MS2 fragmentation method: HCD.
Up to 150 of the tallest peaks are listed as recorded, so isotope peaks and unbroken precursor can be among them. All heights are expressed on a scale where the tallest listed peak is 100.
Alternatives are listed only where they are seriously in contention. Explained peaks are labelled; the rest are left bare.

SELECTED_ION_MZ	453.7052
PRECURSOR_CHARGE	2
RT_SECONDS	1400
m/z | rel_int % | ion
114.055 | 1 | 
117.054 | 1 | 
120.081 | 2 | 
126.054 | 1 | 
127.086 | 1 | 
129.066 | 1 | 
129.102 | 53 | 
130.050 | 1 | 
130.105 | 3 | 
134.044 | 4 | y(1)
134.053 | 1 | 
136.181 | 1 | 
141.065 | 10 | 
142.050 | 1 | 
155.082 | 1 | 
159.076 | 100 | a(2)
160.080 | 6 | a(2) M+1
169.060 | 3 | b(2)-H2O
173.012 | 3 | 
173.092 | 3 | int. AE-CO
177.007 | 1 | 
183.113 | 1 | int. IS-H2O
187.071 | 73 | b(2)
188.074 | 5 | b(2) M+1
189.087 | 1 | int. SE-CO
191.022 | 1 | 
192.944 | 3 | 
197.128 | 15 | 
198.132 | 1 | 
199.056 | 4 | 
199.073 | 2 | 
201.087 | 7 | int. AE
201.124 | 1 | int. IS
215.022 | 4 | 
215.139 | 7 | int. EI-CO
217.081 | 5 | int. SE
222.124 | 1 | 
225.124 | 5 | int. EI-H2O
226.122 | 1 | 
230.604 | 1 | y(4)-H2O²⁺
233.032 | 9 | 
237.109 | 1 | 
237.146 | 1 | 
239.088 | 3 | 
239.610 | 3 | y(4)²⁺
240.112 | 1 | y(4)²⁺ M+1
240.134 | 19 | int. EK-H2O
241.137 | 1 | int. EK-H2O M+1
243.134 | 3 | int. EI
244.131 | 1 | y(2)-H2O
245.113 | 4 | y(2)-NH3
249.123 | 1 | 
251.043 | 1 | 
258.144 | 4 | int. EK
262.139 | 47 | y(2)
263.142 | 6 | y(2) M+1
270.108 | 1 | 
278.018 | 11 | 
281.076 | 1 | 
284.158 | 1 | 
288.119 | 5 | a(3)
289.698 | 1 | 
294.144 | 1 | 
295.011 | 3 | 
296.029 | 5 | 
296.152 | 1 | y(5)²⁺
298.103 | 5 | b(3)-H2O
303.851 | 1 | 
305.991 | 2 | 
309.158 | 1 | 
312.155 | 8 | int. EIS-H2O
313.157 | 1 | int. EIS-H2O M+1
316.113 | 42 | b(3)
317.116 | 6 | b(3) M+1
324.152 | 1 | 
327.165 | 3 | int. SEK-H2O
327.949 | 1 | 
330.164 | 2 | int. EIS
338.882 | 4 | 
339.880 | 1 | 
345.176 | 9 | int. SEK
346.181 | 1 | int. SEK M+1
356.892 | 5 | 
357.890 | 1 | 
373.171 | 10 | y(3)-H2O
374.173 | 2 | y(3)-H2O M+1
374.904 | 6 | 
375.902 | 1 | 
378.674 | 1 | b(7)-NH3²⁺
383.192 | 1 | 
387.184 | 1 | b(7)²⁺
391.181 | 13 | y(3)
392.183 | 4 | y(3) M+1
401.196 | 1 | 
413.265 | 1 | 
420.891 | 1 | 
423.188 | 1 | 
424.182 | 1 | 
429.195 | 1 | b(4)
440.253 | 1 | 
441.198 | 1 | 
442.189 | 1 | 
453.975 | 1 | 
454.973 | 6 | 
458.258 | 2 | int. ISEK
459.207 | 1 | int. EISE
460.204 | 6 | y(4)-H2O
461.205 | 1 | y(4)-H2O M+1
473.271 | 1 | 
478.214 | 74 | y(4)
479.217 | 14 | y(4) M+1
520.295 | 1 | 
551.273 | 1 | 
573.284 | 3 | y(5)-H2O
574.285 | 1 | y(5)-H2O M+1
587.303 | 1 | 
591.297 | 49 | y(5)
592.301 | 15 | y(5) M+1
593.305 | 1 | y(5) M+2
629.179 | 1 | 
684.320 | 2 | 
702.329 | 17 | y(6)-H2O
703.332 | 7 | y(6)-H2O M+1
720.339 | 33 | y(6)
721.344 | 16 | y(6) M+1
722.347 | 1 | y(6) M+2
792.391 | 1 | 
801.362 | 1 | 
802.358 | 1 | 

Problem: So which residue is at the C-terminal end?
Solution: Aspartate [D].

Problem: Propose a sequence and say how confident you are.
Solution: DAEISEKD (99%)

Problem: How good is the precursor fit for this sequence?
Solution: m/z calculated: 453.7062. Resulting error: -2.2 ppm.

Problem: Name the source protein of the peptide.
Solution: Beta-taxilin (TXLNB, Q8N3L3), residues 460 to 467.

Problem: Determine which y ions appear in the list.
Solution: y1, y2, y3, y4, y5 and y6.

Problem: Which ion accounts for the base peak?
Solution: m/z 159.076 corresponds to a(2), i.e. the first 2 residues (DA), charge 1+, minus CO.